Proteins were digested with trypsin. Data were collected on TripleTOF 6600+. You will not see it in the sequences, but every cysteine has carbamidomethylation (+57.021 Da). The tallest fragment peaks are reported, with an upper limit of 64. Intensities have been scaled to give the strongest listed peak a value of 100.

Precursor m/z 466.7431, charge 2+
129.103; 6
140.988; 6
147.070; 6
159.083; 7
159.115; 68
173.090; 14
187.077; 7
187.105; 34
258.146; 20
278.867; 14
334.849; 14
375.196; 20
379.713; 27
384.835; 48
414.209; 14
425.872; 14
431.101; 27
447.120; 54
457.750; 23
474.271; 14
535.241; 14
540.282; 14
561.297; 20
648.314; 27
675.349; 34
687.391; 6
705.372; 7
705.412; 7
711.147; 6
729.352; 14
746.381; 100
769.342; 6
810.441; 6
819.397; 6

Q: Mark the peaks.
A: y7 (746.381) | a2 (159.115) | b2 (187.105) | y6 (675.349) | b3 (258.146) | y3 (375.196) | y5 (561.297) | y4 (474.271) | b6-H2O (540.282) | y7-NH3 (729.352)

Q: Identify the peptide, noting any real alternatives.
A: SVANSVAER (prob. 99%)

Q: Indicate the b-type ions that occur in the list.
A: b2 and b3.